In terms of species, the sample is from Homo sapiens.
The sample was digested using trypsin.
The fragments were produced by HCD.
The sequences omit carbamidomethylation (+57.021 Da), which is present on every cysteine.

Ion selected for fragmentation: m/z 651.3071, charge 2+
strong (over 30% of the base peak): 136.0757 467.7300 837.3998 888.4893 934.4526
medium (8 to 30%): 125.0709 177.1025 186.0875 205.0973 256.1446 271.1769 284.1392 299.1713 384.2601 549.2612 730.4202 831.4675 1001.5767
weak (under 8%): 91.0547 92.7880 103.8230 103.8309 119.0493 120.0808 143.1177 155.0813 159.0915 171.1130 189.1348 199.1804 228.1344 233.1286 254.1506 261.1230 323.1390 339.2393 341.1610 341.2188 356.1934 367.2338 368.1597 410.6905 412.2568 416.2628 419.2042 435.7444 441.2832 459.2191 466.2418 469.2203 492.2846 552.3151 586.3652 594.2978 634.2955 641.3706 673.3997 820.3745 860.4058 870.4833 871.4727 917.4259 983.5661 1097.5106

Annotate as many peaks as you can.
120.0808 → immonium F
136.0757 → immonium Y
159.0915 → immonium W
177.1025 → a2
186.0875 → internal GQ
189.1348 → y1
205.0973 → b2
233.1286 → internal YP-28
256.1446 → internal PW-28
261.1230 → internal YP
284.1392 → internal PW
341.1610 → internal PWG
368.1597 → b3
410.6905 → y6-17(2+)
419.2042 → y6(2+)
459.2191 → y7-17(2+)
466.2418 → y3
467.7300 → y7(2+)
469.2203 → internal PWGQ
549.2612 → y8(2+)
594.2978 → y4
634.2955 → y5-17
820.3745 → y6-17
837.3998 → y6
917.4259 → y7-17
934.4526 → y7
1097.5106 → y8

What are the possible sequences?
GFYPWGQYNR[+14.0157] [confident, 99%]